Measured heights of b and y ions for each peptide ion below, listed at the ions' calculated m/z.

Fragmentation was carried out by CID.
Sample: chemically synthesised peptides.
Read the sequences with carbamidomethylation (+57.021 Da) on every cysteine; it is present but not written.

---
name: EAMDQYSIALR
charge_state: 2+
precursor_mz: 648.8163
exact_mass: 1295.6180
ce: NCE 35
mz_array: [1122.514, 1096.546, 1009.430, 965.505, 938.392, 850.478, 825.308, 738.276, 722.420, 584.295, 575.213, 559.356, 548.776, 483.256, 472.324, 447.154, 425.743, 361.713, 359.240, 332.127, 288.203, 201.087]
intensity_array: [9, 11, 5, 24, 8, 20, 7, 11, 97, 15, 15, 99, 54, 5, 45, 5, 3, 1, 100, 4, 28, 4]
annotation: ["b10", "y9", "b9", "y8", "b8", "y7", "b7", "b6", "y6", "y10(2+)", "b5", "y5", "y9(2+)", "y8(2+)", "y4", "b4", "y7(2+)", "y6(2+)", "y3", "b3", "y2", "b2"]

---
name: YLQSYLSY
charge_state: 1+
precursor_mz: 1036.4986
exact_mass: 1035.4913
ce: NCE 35
mz_array: [873.435, 855.425, 768.393, 655.309, 492.245, 405.213]
intensity_array: [4, 100, 21, 8, 1, 2]
annotation: ["y7", "b7", "b6", "b5", "b4", "b3"]

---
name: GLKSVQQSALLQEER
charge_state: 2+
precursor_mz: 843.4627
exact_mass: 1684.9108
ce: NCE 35
mz_array: [1515.812, 1511.806, 1387.718, 1382.764, 1300.686, 1253.721, 1201.617, 1125.663, 1073.559, 1012.579, 945.500, 899.495, 858.468, 828.457, 814.952, 787.431, 758.410, 741.425, 694.362, 674.347, 627.364, 613.367, 601.312, 561.263, 537.283, 485.308, 473.254, 450.251, 433.204, 414.732, 386.240, 304.162, 299.208]
intensity_array: [1, 12, 97, 23, 49, 15, 100, 41, 63, 26, 84, 23, 35, 12, 2, 55, 86, 26, 2, 46, 3, 28, 2, 53, 2, 16, 2, 4, 18, 1, 10, 14, 6]
annotation: ["y13", "b14", "y12", "b13", "y11", "b12", "y10", "b11", "y9", "b10", "y8", "b9", "y7", "b8", "y14(2+)", "y6", "y13(2+)", "b7", "y12(2+)", "y5", "b12(2+)", "b6", "y10(2+)", "y4", "y9(2+)", "b5", "y8(2+)", "b9(2+)", "y3", "b8(2+)", "b4", "y2", "b3"]

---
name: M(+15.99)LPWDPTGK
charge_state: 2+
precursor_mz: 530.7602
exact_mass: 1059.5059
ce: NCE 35
mz_array: [800.394, 703.341, 659.286, 517.262, 402.235, 400.701, 358.180, 261.127]
intensity_array: [100, 2, 8, 4, 13, 18, 1, 23]
annotation: ["y7", "y6", "b5", "y5", "y4", "y7(2+)", "b3", "b2"]

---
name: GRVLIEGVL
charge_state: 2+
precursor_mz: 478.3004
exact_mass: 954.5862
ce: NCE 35
mz_array: [824.499, 725.430, 668.409, 643.403, 539.366, 530.318, 449.790, 426.282, 417.234, 412.753, 363.219, 288.192]
intensity_array: [26, 6, 6, 1, 8, 2, 2, 3, 6, 100, 3, 2]
annotation: ["b8", "b7", "b6", "y6", "b5", "y5", "y8(2+)", "b4", "y4", "b8(2+)", "b7(2+)", "y3"]

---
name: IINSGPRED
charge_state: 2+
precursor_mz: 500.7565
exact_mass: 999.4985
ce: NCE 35
mz_array: [887.422, 867.468, 774.338, 738.426, 660.295, 582.325, 573.263, 516.241, 485.272, 444.215, 434.238, 428.250, 419.188, 387.672, 341.218, 227.175]
intensity_array: [4, 1, 100, 4, 23, 2, 24, 20, 8, 8, 10, 15, 3, 9, 11, 24]
annotation: ["y8", "b8", "y7", "b7", "y6", "b6", "y5", "y4", "b5", "y8(2+)", "b8(2+)", "b4", "y3", "y7(2+)", "b3", "b2"]

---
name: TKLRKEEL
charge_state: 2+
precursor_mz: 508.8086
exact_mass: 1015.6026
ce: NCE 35
mz_array: [885.515, 787.467, 756.473, 674.383, 627.430, 518.282, 499.335, 458.285, 443.261, 394.237, 378.740, 343.234, 314.219, 261.145, 230.150]
intensity_array: [3, 38, 11, 10, 15, 5, 30, 8, 100, 3, 7, 3, 3, 3, 5]
annotation: ["b7", "y6", "b6", "y5", "b5", "y4", "b4", "y7(2+)", "b7(2+)", "y6(2+)", "b6(2+)", "b3", "b5(2+)", "y2", "b2"]

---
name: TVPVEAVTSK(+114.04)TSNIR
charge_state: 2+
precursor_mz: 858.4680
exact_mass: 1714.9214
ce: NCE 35
mz_array: [1541.817, 1515.812, 1428.733, 1319.691, 1227.658, 1190.649, 1126.610, 1119.612, 1020.543, 919.496, 832.464, 807.944, 758.410, 696.393, 660.349, 597.324, 595.828, 590.326, 489.278, 402.246, 397.245, 288.203]
intensity_array: [2, 2, 2, 3, 2, 5, 1, 7, 18, 10, 7, 1, 100, 1, 4, 4, 1, 9, 5, 2, 5, 2]
annotation: ["b14", "y13", "b13", "y11", "b11", "y10", "b10", "y9", "y8", "y7", "y6", "y14(2+)", "y13(2+)", "b7", "y11(2+)", "b6", "y10(2+)", "y5", "y4", "y3", "b4", "y2"]

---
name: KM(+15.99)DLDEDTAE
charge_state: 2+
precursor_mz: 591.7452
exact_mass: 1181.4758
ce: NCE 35
mz_array: [1054.388, 1035.430, 964.393, 907.353, 863.345, 792.326, 748.318, 679.242, 619.276, 564.215, 518.219, 504.249, 482.700, 435.172, 432.176, 391.165, 374.663, 320.145, 310.141, 276.138, 219.098]
intensity_array: [8, 83, 44, 15, 20, 5, 19, 11, 12, 15, 100, 40, 24, 9, 4, 5, 3, 7, 1, 5, 13]
annotation: ["y9", "b9", "b8", "y8", "b7", "y7", "b6", "y6", "b5", "y5", "b9(2+)", "b4", "b8(2+)", "y4", "b7(2+)", "b3", "b6(2+)", "y3", "b5(2+)", "b2", "y2"]

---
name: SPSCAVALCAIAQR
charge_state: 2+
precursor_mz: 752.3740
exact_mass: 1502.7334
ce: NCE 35
mz_array: [1329.629, 1319.656, 1232.624, 1201.570, 1130.533, 1072.593, 1017.449, 1001.556, 946.412, 902.488, 831.451, 786.381, 718.366, 708.858, 673.297, 660.332, 616.816, 602.260, 558.336, 503.192, 501.282, 487.299, 451.747, 432.155, 416.229, 374.215, 303.178, 272.124]
intensity_array: [10, 5, 12, 10, 41, 26, 12, 45, 10, 100, 66, 24, 76, 19, 29, 14, 5, 28, 22, 14, 22, 19, 3, 3, 3, 47, 9, 7]
annotation: ["b13", "y12", "y11", "b12", "b11", "y10", "b10", "y9", "b9", "y8", "y7", "b8", "y6", "y13(2+)", "b7", "y12(2+)", "y11(2+)", "b6", "y5", "b5", "y9(2+)", "y4", "y8(2+)", "b4", "y7(2+)", "y3", "y2", "b3"]

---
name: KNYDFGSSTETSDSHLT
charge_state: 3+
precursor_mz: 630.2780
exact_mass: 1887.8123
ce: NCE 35
mz_array: [1129.480, 1077.469, 1000.437, 990.437, 899.389, 889.390, 885.384, 880.866, 828.842, 812.357, 760.347, 742.313, 725.325, 716.797, 684.799, 668.304, 659.299, 615.767, 611.265, 582.754, 572.267, 565.243, 539.238, 521.235, 500.722, 495.722, 457.241, 450.198, 445.199, 406.208, 380.677, 370.208, 363.166, 233.150]
intensity_array: [6, 1, 7, 3, 10, 17, 100, 6, 40, 11, 66, 10, 5, 23, 4, 6, 57, 21, 8, 2, 27, 35, 6, 8, 7, 8, 12, 1, 3, 3, 9, 5, 2, 3]
annotation: ["b10", "y10", "b9", "y9", "b8", "y8", "b16(2+)", "y16(2+)", "b15(2+)", "b7", "y7", "y14(2+)", "b6", "b13(2+)", "y13(2+)", "b5", "y6", "b11(2+)", "y12(2+)", "y11(2+)", "y5", "b10(2+)", "y10(2+)", "b4", "b9(2+)", "y9(2+)", "y4", "b8(2+)", "y8(2+)", "b3", "y7(2+)", "y3", "b6(2+)", "y2"]

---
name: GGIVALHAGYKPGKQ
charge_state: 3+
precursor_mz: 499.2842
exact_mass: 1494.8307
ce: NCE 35
mz_array: [939.505, 848.462, 777.425, 720.404, 719.420, 691.401, 675.388, 648.383, 634.859, 585.325, 557.341, 549.806, 534.303, 511.324, 493.264, 429.246, 424.735, 398.240, 389.216, 332.193, 327.203, 228.134, 147.076]
intensity_array: [3, 5, 5, 2, 2, 10, 35, 2, 100, 89, 2, 44, 3, 1, 12, 11, 7, 6, 2, 3, 7, 17, 2]
annotation: ["b10", "y8", "y7", "y6", "b8", "y13(2+)", "b14(2+)", "b7", "y12(2+)", "y11(2+)", "y5", "y10(2+)", "b11(2+)", "b6", "y9(2+)", "y4", "y8(2+)", "b5", "y7(2+)", "y3", "b4", "b3", "y1"]

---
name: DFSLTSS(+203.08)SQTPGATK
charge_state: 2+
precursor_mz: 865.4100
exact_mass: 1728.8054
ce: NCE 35
mz_array: [1583.707, 1482.659, 1467.717, 1380.685, 1267.601, 1257.548, 1166.554, 1079.521, 1028.442, 807.896, 789.410, 734.362, 702.378, 690.846, 651.298, 583.780, 574.320, 564.266, 540.264, 473.272, 463.219, 395.209, 376.219, 351.693, 350.135, 263.103, 248.160]
intensity_array: [1, 6, 2, 13, 13, 16, 13, 11, 2, 8, 26, 8, 17, 3, 11, 1, 30, 18, 2, 100, 9, 2, 3, 1, 2, 1, 5]
annotation: ["b14", "b13", "y13", "y12", "y11", "b10", "y10", "y9", "b8", "y14(2+)", "y8", "y13(2+)", "y7", "y12(2+)", "b6", "y10(2+)", "y6", "b5", "y9(2+)", "y5", "b4", "y8(2+)", "y4", "y7(2+)", "b3", "b2", "y2"]

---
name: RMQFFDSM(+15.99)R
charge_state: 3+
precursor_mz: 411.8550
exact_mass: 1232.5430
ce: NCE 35
mz_array: [825.371, 818.350, 710.344, 671.282, 563.276, 539.228, 530.223, 524.213, 473.708, 456.705, 416.207, 355.676, 336.145, 322.154, 288.149, 282.142, 262.610, 208.607, 205.097, 175.119]
intensity_array: [1, 2, 6, 14, 84, 1, 2, 100, 4, 3, 17, 49, 19, 3, 8, 11, 20, 3, 3, 3]
annotation: ["b6", "y6", "b5", "y5", "b4", "y8(2+)", "b8(2+)", "y4", "y7(2+)", "b7(2+)", "b3", "b5(2+)", "y5(2+)", "y2", "b2", "b4(2+)", "y4(2+)", "b3(2+)", "y3(2+)", "y1"]